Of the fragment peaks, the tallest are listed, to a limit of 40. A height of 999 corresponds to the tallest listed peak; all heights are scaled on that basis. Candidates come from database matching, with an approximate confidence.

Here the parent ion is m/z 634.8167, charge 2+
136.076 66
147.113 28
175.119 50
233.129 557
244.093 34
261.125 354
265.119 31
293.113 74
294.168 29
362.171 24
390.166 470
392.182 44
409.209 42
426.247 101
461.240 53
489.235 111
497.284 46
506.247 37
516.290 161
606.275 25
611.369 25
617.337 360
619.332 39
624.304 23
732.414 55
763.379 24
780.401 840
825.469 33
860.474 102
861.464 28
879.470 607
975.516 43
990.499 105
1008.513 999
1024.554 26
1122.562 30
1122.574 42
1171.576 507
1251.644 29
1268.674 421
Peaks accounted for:
immonium Y: 136.076
y1: 175.119
a2: 233.129
b2: 261.125
internal-YT: 265.119
internal-YE: 293.113
a3: 362.171
b3: 390.166
internal-YEV: 392.182
a4: 461.240
b4: 489.235
y5: 516.290
y6: 617.337
y7-NH3: 763.379
y7: 780.401
y8-H2O: 861.464
y8: 879.470
y9-H2O: 990.499
y9: 1008.513
y10: 1171.576
Leading candidate: PYEVYTGANVR
How sure: 99%
Modifications: none
Molecular formula: C57H85N15O18
Precursor mass error: -0.7 ppm
Bonds covered: 7 of 10
Observed mass: 1267.619 Da
Residues the ladder does not order: G7-V10

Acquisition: The study covers Spodoptera frugiperda and Trichoplusia ni. Sample details: strain: High Five; material: cells; extract: tryptic peptides, high pH reversed-phase prefractionated; method: MaxQuant Andromeda peak list, HCD FTMS. The proteins were cleaved with trypsin. Charge deconvolution was applied to those fragments whose charge was readable.